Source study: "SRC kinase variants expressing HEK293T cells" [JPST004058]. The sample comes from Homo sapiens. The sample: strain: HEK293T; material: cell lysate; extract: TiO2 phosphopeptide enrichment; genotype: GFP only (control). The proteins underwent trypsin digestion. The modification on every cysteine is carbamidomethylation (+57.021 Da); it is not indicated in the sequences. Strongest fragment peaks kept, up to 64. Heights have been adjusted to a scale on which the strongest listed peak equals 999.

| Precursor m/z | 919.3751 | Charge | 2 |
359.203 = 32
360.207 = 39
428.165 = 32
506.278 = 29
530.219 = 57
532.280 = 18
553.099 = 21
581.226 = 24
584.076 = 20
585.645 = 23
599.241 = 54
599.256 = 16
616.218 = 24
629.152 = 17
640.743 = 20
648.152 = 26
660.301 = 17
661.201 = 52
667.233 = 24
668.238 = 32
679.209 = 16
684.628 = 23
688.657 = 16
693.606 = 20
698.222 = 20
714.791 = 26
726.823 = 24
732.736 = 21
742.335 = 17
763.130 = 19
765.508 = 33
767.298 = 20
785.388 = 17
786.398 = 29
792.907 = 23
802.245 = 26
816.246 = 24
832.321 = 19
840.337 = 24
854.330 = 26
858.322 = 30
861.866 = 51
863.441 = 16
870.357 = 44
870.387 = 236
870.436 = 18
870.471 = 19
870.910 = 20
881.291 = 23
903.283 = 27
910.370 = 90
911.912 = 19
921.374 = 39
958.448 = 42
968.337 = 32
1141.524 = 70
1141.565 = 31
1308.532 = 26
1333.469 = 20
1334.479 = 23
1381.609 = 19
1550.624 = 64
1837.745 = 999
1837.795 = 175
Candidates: {"ASENQS[Phospho]PSSSNYFSPR": "99%"}
Mods: phosphorylation on S6; Molecular formula: C73H109N22O32P; Precursor error: +2.2 ppm; Share of listed intensity explained: 57%; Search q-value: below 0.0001; Taxon: Homo sapiens; Precursor neutral mass: 1836.736 Da
Peak labels: 359.203: y3; 530.219: b5; 599.241: b6-H3PO4; 679.209: b6-H2O; 726.823: y13-H3PO4(2+); 767.298: y13-NH3(2+); 840.337: y14(2+); 870.357: b9-H3PO4; 870.387: p-H3PO4(2+); 910.370: p-H2O(2+); 968.337: b9; 1141.524: y10; 1308.532: y11; 1550.624: y13; 1837.745: p